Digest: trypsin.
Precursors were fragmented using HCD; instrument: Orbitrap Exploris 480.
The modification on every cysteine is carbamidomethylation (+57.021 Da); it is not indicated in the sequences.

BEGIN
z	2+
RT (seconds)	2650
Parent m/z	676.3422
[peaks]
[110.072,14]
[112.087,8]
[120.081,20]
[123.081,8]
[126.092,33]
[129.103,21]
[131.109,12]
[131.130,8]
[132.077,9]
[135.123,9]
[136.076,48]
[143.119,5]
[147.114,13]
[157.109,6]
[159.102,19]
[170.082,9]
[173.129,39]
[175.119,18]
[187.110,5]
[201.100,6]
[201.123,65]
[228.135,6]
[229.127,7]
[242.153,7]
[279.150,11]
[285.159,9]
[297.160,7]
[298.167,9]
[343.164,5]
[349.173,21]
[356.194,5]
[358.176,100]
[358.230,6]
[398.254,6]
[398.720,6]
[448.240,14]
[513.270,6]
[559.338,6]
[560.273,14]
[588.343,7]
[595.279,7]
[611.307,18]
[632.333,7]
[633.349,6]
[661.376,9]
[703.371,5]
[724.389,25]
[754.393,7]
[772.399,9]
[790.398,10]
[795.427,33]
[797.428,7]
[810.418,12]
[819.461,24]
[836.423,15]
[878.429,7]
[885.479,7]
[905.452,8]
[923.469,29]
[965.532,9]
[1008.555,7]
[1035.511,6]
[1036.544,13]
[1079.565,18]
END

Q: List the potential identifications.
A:
1. DINK(+86.00)ALYVSDK, probability 99%

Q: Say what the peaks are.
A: {"147.114": "y(1)", "349.173": "y(3)", "448.240": "y(4)", "611.307": "y(5)", "724.389": "y(6)", "795.427": "y(7)", "343.164": "b(3)", "129.103": "y(1)-H2O", "201.123": "a(2)", "513.270": "int(INK(+86.00)A)", "136.076": "Imm-Y"}

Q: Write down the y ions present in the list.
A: y1, y3, y4, y5, y6 and y7.

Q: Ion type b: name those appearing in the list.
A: b3.

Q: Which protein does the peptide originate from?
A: Cytosolic 10-formyltetrahydrofolate dehydrogenase (Aldh1l1, Q8R0Y6), residues 842 to 852.